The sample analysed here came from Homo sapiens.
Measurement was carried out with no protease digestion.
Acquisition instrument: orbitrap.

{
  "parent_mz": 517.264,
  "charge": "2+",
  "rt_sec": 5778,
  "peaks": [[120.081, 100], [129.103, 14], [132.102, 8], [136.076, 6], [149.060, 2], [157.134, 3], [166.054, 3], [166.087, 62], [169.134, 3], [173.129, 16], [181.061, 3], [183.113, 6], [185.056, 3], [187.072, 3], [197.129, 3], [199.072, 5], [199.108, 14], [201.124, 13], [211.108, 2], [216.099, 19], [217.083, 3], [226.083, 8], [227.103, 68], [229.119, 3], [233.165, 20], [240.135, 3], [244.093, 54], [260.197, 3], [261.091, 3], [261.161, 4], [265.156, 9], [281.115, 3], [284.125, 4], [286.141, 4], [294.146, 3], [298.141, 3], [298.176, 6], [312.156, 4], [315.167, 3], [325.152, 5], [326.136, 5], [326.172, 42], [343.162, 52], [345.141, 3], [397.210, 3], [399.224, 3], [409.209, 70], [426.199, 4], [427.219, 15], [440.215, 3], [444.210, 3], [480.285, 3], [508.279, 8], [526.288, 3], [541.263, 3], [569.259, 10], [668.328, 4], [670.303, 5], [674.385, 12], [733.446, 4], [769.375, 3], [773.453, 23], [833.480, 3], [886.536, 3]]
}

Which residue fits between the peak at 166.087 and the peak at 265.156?
The distance between the peaks is 99.069, which fits the residue mass of valine (V), 99.068.

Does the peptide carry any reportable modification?
No.

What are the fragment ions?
{"immonium F": 120.081, "y(1)": 166.087, "internal-VP-CO": 169.134, "internal-VT-CO": 173.129, "internal-VT-H2O": 183.113, "internal-VP": 197.129, "internal-PE-CO": 199.108, "internal-VT": 201.124, "internal-EV-H2O": 211.108, "a(2)": 216.099, "b(2)-H2O": 226.083, "internal-PE": 227.103, "internal-EV": 229.119, "b(2)": 244.093, "y(2)": 265.156, "a(3)": 315.167, "b(3)-H2O": 325.152, "b(3)-NH3": 326.136, "internal-EVP": 326.172, "b(3)": 343.162, "internal-PEVT": 427.219, "b(4)": 440.215, "internal-PEVTV": 526.288, "a(5)": 541.263, "b(5)": 569.259, "b(6)": 668.328, "b(7)": 769.375}

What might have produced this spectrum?
NEVPEVTVF, probability 99%

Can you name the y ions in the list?
y1 and y2.

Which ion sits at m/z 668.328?
m/z 668.328 is assigned as b(6), that is, the first 6 residues (NEVPEV), charge 1+.

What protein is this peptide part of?
HLA class II histocompatibility antigen, DQ alpha 1 chain (HLA-DQA1, P01909), residues 109 to 117; it is shared, with other genes numbering 1.